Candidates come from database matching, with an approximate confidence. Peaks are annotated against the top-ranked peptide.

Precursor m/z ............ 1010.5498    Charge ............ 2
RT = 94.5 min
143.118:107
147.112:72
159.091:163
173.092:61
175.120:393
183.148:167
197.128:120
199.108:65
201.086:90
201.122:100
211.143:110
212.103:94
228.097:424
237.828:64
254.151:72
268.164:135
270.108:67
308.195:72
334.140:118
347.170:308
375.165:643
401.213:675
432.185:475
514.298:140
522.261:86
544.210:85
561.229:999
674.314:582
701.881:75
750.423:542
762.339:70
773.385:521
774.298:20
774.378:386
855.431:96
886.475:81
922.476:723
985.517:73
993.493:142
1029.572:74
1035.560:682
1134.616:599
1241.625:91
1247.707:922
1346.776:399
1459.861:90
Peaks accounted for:
y1 +R: 175.120
y3 +PE: 401.213
y4 +I: 514.298
y6 +VH: 750.423
y8 +GD: 922.476
y9 +L: 1035.560
y10 +V: 1134.616
y11 +L: 1247.707
y12 +V: 1346.776
y13 +L: 1459.861
b2 +[Acetyl]-AN: 228.097
b3 +F: 375.165
b4 +G: 432.185
b5 +E: 561.229
b6 +L: 674.314
b7 +V: 773.385
b8 +L: 886.475
b5-NH3: 544.210
a3: 347.170
internal IP-CO: 183.148
internal IP: 211.143
internal FGE: 334.140
Leading candidate: [Acetyl]-ANFGELVLVLGDVHIPER [high, 99%]
Molecular formula: C92H146N24O27 | Calculated monoisotopic mass: 2019.0789 Da | Precursor error: +3.0 ppm | Share of listed intensity explained: 80% | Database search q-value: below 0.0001 | From protein: Vacuolar protein sorting-associated protein 29 (PTTT1_LOCUS5674, A0A8J9S0D9) | Measured neutral mass: 2019.085 Da

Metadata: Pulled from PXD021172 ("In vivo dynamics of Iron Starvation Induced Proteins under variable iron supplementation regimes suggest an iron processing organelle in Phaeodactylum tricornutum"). Sample source (organism): Phaeodactylum tricornutum. Experimental condition: material: cells. Peptides were generated by digestion with trypsin. MS/MS acquired on Q Exactive Plus.